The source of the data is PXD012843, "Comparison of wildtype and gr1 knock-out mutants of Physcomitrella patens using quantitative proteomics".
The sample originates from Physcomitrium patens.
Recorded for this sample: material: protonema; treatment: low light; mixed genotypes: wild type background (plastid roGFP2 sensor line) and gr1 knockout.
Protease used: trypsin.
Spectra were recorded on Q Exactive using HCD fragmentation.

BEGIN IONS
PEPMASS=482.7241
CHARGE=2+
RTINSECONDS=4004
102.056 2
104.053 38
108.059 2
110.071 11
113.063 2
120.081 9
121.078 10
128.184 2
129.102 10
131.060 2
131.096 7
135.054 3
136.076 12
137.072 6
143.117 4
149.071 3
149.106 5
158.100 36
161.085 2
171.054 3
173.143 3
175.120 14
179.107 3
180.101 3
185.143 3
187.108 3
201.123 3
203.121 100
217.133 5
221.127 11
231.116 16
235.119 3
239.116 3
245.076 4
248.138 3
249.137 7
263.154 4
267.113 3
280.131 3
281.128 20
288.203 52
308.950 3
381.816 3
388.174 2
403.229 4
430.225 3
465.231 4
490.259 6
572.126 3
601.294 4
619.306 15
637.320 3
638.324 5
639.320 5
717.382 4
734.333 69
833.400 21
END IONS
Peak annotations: [(175.120, "y1+ +R"), (288.203, "y2+ +L"), (403.229, "y3+ +D"), (490.259, "y4+ +S"), (619.306, "y5+ +E"), (734.333, "y6+ +D"), (833.400, "y7+ +V"), (231.116, "b2+ +MV"), (601.294, "y5-H2O+"), (203.121, "a2+"), (245.076, "int DE"), (102.056, "imm. E"), (104.053, "imm. M")]
Peptide call: MVDESDLR
Confidence: secure, 99%
Modifications: none
Molecular formula: C38H65N11O16S
Mass error: +0.5 ppm
Share of listed intensity explained: 59%
Cleavages seen: 7 of 7
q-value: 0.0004
Neutral mass: 963.434 Da
Stretches of unproven order: none